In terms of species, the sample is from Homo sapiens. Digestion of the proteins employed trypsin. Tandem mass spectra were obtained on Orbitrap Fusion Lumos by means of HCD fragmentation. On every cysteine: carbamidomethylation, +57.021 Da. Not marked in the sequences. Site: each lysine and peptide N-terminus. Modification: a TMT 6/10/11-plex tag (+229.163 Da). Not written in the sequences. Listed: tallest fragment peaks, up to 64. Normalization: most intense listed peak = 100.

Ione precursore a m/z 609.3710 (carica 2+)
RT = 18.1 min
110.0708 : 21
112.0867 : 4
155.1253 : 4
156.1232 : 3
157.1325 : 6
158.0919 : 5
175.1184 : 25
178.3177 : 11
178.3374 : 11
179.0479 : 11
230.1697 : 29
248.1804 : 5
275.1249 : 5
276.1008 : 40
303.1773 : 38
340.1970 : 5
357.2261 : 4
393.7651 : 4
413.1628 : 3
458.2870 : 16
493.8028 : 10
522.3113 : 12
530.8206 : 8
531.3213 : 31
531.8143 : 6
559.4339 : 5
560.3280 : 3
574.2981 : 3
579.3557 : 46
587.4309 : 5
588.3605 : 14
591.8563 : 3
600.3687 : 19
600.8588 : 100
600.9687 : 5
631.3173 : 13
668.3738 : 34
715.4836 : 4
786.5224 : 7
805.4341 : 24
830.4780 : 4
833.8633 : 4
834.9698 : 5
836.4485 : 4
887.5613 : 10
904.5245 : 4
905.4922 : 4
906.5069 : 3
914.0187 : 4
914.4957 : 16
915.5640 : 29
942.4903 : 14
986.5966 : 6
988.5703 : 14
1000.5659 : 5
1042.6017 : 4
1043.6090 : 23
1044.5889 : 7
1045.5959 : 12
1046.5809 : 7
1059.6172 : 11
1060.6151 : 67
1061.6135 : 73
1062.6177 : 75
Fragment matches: 175.1184 y1, 303.1773 y3, 574.2981 y6, 631.3173 y7, 587.4309 b1, 715.4836 b3, 786.5224 b4, 393.7651 b4^2, 915.5640 b5, 458.2870 b5^2, 986.5966 b6, 493.8028 b6^2, 1043.6090 b7, 522.3113 b7^2, 158.0919 y1-17, 559.4339 a1, 600.3687 precursor-18^2, 600.8588 precursor-17^2, 112.0867 Imm-R-17, 230.1697 intact tag
Peptide call: KGAAEAGR
Reliability: 99%
Precursor mass error: -1.6 ppm | Share of listed intensity explained: 35% | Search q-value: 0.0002 | Source protein: Zinc finger CCHC domain-containing protein 3 (ZCCHC3, Q9NUD5) | Position in protein: 115-122 | Species: Homo sapiens | Measured neutral mass: 1216.727 Da